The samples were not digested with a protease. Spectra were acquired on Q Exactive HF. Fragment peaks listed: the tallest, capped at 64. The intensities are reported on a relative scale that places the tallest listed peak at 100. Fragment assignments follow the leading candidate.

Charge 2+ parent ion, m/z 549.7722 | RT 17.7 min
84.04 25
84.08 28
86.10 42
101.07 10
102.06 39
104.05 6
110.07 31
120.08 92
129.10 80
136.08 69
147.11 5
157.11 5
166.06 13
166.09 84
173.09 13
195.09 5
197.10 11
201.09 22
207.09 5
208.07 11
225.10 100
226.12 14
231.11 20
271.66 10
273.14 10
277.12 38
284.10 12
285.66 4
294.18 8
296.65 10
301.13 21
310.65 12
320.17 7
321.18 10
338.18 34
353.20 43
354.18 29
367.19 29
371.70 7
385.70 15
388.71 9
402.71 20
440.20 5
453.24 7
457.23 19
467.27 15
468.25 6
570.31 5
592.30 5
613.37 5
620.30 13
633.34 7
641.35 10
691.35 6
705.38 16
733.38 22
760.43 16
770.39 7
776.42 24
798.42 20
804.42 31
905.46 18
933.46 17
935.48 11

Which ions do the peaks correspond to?
y1 +F (166.09), y6 (798.42), y7 +H (935.48), y7^2 (468.25), b2 +YH (301.13), b3 +R (457.23), b4 +Y (620.30), b4^2 (310.65), b5 +L (733.38), b5^2 (367.19), b6 +A (804.42), b6^2 (402.71), b7 +E (933.46), y2-H2O (277.12), b3-NH3 (440.20), a2 (273.14), a4 (592.30), a5 (705.38), a6 (776.42), a7 (905.46), int(AE-CO) (173.09), int(AE) (201.09), int(RY) (320.17), int(HRYL) (570.31), Imm-E-H2O (84.04), Imm-L/I (86.10), Imm-E (102.06), Imm-H (110.07), Imm-F (120.08), Imm-Y (136.08)

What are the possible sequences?
#1 YHRYLAEF | 99%

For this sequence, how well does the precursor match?
The mass error is +0.4 ppm, as the calculated m/z is 549.7720.

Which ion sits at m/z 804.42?
m/z 804.42 is b6: the first 6 residues (YHRYLA), charge 1+.

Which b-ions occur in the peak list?
b2, b3, b4, b5, b6 and b7.

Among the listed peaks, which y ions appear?
y1, y6 and y7.